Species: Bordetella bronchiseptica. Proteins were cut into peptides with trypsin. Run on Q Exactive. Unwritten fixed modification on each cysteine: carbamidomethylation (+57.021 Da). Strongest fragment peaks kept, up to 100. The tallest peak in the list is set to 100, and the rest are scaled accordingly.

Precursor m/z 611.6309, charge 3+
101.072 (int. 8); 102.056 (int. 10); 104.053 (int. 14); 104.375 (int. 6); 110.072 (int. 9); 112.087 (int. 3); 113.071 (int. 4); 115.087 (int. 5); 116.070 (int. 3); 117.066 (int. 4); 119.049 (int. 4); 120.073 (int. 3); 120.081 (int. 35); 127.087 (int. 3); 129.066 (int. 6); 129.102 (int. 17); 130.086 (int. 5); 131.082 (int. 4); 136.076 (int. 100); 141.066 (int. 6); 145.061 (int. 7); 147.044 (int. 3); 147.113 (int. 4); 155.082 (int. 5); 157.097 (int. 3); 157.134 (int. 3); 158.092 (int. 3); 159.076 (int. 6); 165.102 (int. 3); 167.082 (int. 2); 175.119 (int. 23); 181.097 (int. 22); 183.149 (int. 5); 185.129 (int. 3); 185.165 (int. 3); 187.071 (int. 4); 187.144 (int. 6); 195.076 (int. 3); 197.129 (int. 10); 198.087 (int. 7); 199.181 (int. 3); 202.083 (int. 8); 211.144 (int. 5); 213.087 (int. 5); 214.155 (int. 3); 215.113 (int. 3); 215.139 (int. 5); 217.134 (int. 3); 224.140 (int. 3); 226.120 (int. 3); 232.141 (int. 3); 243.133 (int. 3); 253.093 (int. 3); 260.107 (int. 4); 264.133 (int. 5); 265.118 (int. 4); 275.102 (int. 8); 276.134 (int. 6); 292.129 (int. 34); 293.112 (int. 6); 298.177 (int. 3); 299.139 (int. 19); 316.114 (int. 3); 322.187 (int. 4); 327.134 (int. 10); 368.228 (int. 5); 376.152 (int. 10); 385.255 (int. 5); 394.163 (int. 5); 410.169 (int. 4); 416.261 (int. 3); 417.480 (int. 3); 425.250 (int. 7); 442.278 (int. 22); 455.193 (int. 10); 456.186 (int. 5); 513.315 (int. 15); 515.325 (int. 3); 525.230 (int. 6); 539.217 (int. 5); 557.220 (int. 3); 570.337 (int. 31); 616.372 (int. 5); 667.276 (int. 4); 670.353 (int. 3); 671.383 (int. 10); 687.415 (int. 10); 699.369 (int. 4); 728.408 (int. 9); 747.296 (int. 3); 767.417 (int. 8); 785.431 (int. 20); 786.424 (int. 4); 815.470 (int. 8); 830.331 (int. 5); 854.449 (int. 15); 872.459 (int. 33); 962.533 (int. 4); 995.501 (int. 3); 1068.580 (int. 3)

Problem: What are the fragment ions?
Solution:
175.12 → y(1)
385.26 → y(3)
442.28 → y(4)
513.32 → y(5)
570.34 → y(6)
671.38 → y(7)
728.41 → y(8)
785.43 → y(9)
872.46 → y(10)
292.13 → b(2)
455.19 → b(3)
747.30 → b(5)
158.09 → y(1)-NH3
368.23 → y(3)-NH3
425.25 → y(4)-NH3
767.42 → y(9)-H2O
854.45 → y(10)-H2O
1068.58 → y(12)-H2O
275.10 → b(2)-NH3
830.33 → b(6)-H2O
264.13 → a(2)
117.07 → int(SG-CO)
127.09 → int(GP-CO)
129.07 → int(GA)
131.08 → int(GT-CO)
141.07 → int(GT-H2O)
145.06 → int(SG)
155.08 → int(GP)
159.08 → int(GT)
183.15 → int(PL-CO)
187.14 → int(TI-CO)
197.13 → int(TI-H2O)
202.08 → int(SGG)
211.14 → int(PL)
215.14 → int(TI)
226.12 → int(AGP)
265.12 → int(YE-CO)
293.11 → int(YE)
299.14 → int(YY-CO)
327.13 → int(YY)
376.15 → int(YET-H2O)
394.16 → int(YET)
101.07 → immonium Q
102.06 → immonium E
112.09 → immonium R-NH3
136.08 → immonium Y

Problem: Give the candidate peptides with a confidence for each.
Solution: YQYYETISGGTGAGPLR 99%

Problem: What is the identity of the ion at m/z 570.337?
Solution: The peak at m/z 570.337 is y(6): the last 6 residues (GAGPLR), charge 1+.